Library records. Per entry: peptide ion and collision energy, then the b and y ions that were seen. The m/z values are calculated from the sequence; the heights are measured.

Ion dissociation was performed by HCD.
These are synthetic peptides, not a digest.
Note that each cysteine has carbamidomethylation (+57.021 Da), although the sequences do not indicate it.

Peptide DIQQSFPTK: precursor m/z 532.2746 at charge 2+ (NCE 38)
147.113 45% [y1]
229.118 9% [b2]
248.160 24% [y2]
345.213 100% [y3]
357.177 6% [b3]
492.282 15% [y4]
579.314 20% [y5]
707.372 9% [y6]
835.431 11% [y7]

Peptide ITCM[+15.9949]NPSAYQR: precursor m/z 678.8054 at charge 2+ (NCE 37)
175.119 14% [y1]
215.139 6% [b2]
303.178 8% [y2]
361.185 4% [y6^2]
375.170 3% [b3]
418.206 1% [y7^2]
466.241 14% [y3]
491.724 1% [y8^2]
522.205 2% [b4]
537.278 11% [y4]
571.740 2% [y9^2]
624.310 14% [y5]
636.248 1% [b5]
721.363 100% [y6]
835.406 39% [y7]
982.441 8% [y8]
1142.472 5% [y9]
1243.519 2% [y10]

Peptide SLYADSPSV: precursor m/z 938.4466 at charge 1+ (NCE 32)
201.123 32% [b2]
205.118 21% [y2]
302.171 100% [y3]
364.187 41% [b3]
389.203 26% [y4]
435.224 8% [b4]
550.251 6% [b5]
637.283 5% [b6]
738.330 3% [y7]

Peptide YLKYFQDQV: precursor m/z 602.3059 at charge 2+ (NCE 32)
118.086 46% [y1]
246.145 27% [y2]
277.155 82% [b2]
361.172 20% [y3]
405.250 44% [b3]
422.224 9% [b6^2]
479.737 37% [b7^2]
489.230 17% [y4]
568.313 100% [b4]
636.299 11% [y5]
715.381 59% [b5]
799.362 5% [y6]
843.440 49% [b6]
927.457 95% [y7]
958.467 59% [b7]
1040.541 14% [y8]
1086.526 13% [b8]

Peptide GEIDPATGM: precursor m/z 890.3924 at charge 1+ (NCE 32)
150.058 11% [y1]
187.071 27% [b2]
207.080 8% [y2]
300.155 9% [b3]
308.127 39% [y3]
379.165 7% [y4]
415.182 14% [b4]
476.217 100% [y5]
512.235 9% [b5]
583.272 17% [b6]
591.244 7% [y6]
684.320 19% [b7]
741.341 6% [b8]